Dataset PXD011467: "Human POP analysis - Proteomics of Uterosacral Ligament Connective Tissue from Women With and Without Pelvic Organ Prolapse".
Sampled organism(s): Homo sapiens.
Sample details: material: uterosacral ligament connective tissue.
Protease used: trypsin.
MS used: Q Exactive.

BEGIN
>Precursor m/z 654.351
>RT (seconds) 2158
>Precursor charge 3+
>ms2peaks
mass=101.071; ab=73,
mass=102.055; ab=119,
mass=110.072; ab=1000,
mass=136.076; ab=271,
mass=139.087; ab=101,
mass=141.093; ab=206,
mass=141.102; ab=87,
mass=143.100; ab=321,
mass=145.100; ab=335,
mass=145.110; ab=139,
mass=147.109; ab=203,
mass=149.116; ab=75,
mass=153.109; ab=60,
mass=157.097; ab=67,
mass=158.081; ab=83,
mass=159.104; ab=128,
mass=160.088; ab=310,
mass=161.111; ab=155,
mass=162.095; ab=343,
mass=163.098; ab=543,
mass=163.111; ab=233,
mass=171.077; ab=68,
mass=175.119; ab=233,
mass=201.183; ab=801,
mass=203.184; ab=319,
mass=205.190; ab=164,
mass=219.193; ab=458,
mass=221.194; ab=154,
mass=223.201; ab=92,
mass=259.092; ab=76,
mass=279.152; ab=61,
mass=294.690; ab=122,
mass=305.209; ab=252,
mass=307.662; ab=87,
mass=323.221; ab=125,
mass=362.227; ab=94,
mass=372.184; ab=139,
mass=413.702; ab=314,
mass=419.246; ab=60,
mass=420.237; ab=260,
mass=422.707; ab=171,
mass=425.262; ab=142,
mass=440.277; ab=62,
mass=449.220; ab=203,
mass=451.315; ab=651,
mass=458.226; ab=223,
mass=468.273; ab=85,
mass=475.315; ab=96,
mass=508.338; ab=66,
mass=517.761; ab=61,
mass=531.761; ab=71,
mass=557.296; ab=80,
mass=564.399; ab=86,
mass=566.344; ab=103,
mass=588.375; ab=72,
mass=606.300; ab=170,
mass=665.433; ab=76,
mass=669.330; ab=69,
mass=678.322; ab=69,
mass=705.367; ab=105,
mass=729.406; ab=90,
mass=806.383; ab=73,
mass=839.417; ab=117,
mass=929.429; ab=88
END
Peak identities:
ion	m/z
immonium H	110.072
y1	451.315
b5-H2O++	413.702
immonium Y	136.076
b1	420.237
b6++	458.226
b6-H2O++	449.220
b5++	422.707
b4++	372.184
immonium E	102.055
y2	566.344
y3	729.406
b3++	307.662
b2	557.296
b7++	531.761
b2++	279.152
Candidates, best first:
1. (+304.21)-DHGETAFAVYDK(+304.21) - probable
Modified residues: an iTRAQ 8-plex tag on the N-terminus and an iTRAQ 8-plex tag on K12 | Chemical formula: C74[13C]14H133N21[15N]2O27 | Matched intensity: 33% | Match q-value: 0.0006 | Species: Homo sapiens | Measured neutral mass: 1960.031 Da | Residues whose order the peaks leave open: A8-V9